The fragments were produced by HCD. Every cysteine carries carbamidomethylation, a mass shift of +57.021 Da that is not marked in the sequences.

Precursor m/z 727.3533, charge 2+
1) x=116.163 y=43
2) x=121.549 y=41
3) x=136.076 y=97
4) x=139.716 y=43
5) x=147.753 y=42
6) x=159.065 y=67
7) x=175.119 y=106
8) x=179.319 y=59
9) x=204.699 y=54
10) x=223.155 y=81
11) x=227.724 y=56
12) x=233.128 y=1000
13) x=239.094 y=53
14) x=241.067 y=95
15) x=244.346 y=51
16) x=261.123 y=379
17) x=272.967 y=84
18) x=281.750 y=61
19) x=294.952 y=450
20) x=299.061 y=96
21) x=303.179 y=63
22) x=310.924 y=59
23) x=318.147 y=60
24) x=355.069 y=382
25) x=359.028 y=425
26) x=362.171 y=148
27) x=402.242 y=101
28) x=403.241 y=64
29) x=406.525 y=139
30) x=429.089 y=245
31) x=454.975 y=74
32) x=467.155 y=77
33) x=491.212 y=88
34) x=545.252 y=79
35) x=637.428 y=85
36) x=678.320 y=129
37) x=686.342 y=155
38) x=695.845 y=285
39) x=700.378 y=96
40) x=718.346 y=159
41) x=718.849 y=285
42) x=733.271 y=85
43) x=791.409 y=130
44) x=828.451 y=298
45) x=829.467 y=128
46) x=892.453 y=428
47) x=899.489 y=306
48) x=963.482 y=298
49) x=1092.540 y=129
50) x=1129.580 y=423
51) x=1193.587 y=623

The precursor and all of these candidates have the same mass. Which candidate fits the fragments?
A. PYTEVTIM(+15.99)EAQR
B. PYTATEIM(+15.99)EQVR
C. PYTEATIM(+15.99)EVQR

Result: C, PYTEATIM(+15.99)EVQR.

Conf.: 0.99
Ions assigned:
m/z 136.076: imm Y
m/z 175.119: y1
m/z 233.128: a2
m/z 261.123: b2
m/z 303.179: y2
m/z 362.171: b3
m/z 402.242: y3
m/z 491.212: b4
m/z 678.320: y5
m/z 718.346: parent-H2O^2
m/z 718.849: parent-NH3^2
m/z 791.409: y6
m/z 828.451: y7-CH4SO
m/z 892.453: y7
m/z 899.489: y8-CH4SO
m/z 963.482: y8
m/z 1092.540: y9
m/z 1129.580: y10-CH4SO
m/z 1193.587: y10